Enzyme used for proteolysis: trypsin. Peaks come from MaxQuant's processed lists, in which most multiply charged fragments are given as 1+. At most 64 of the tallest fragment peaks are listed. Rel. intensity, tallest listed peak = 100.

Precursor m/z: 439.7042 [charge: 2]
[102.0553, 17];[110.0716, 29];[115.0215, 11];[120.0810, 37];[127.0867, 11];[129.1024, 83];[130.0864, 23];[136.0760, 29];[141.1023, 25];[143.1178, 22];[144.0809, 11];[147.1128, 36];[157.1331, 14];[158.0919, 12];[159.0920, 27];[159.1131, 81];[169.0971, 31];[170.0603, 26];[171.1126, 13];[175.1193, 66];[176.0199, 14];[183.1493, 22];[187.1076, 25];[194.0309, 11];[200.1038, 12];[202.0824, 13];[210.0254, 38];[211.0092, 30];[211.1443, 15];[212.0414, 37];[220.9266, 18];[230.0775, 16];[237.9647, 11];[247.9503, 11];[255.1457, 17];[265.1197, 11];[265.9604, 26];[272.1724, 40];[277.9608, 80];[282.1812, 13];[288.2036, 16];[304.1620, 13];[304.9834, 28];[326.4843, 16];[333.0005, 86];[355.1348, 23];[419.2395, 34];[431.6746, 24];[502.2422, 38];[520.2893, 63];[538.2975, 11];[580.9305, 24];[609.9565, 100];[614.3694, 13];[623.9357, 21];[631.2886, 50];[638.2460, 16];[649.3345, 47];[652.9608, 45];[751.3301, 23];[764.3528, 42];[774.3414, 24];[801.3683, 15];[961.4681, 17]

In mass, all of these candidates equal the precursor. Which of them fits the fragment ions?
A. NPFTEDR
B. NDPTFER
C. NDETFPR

Answer: C
Matched b and y ions by option: 2 for A, 5 for B and 7 for C.

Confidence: 99%
Ions assigned: 102.0553: imm. E, 120.0810: imm. F, 158.0919: y1-NH3, 175.1193: y1, 202.0824: a2, 230.0775: b2, 255.1457: y2-NH3, 272.1724: y2, 419.2395: y3, 520.2893: y4, 649.3345: y5, 764.3528: y6